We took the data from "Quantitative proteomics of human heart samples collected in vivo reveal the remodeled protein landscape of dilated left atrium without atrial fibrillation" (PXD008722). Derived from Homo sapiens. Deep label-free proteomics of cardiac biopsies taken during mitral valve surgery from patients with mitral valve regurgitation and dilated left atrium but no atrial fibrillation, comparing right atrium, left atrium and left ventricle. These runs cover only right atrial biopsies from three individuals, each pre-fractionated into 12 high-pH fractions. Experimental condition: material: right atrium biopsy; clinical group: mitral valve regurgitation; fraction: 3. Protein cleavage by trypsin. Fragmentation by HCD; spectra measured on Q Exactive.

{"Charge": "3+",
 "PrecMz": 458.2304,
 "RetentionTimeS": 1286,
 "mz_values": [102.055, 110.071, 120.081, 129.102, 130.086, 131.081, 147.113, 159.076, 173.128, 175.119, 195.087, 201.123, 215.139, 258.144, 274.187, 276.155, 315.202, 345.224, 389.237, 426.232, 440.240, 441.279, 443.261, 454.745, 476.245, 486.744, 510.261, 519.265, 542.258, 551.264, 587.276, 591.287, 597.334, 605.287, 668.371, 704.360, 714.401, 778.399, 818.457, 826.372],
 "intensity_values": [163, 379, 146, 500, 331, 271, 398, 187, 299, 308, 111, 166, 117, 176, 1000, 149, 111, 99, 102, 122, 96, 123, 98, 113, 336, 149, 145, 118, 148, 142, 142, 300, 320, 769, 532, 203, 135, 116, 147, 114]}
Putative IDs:
#1 ASLEGHM(ox)EILEK (prob. 0.99)
Molecular formula: C58H97N15O21S
Monoisotopic mass: 1371.6704 Da
Error: -0.8 ppm
Matched intensity: 38%
Cleavages seen: 7 of 11
Protein match: Ankyrin repeat domain-containing protein 2 (ANKRD2, Q9GZV1)
Marked peaks: 102.06: imm. E, 110.07: imm. H, 129.10: y1-H2O, 130.09: y1-NH3, 131.08: a2, 147.11: y1, 159.08: b2, 258.14: y2-H2O, 276.16: y2, 389.24: y3, 454.75: y8-CH4SO(2+), 486.74: y8(2+), 519.27: y9-CH4SO(2+), 542.26: y9-H2O(2+), 551.26: y9(2+), 714.40: y6-CH4SO, 778.40: y6
Further peaks fit a co-eluting peptide: KNLSPGAVESDVR (3+, m/z 457.91): 175.12: y1, 274.19: y2, 443.26: b4, 476.25: y4, 597.33: b6, 605.29: y5, 668.37: b7, 704.36: y6